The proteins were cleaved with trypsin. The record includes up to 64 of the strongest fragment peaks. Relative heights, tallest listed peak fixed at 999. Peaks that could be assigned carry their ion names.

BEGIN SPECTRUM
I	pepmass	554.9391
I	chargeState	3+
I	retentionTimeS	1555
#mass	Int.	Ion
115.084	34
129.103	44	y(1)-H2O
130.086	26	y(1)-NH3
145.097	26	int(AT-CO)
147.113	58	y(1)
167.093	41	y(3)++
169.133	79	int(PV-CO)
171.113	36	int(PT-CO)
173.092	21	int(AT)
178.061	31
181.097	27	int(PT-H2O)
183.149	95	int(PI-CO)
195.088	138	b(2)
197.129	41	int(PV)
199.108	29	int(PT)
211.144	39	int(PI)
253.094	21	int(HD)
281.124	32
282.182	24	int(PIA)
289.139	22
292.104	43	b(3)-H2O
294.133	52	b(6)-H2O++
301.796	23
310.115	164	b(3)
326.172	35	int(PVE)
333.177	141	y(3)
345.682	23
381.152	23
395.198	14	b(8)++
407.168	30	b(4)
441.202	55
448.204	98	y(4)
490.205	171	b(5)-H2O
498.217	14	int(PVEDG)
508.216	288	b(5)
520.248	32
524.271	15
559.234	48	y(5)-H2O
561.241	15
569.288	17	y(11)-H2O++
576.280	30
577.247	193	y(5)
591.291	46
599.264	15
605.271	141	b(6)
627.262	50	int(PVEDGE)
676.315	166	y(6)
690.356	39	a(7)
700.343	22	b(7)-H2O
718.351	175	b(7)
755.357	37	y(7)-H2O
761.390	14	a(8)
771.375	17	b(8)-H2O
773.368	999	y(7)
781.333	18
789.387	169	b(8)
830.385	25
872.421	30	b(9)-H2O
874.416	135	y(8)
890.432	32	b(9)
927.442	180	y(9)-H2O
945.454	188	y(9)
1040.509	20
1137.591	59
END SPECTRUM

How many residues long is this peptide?
Length: 16 residues.

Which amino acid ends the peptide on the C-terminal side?
Lysine, symbol K.

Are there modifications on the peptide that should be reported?
No, nothing to report.

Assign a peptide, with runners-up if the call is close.
GHDPTPIATPVEDGEK
Posterior probability: 99%

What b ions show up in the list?
b2, b3, b4, b5, b6, b7, b8 and b9.

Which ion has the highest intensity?
Peak m/z 773.368 -> y(7): the last 7 residues (PVEDGEK), charge 1+.

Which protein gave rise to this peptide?
PPM-type phosphatase domain-containing protein (SMACR_12795, A0A8S8ZX56), residues 560 to 575.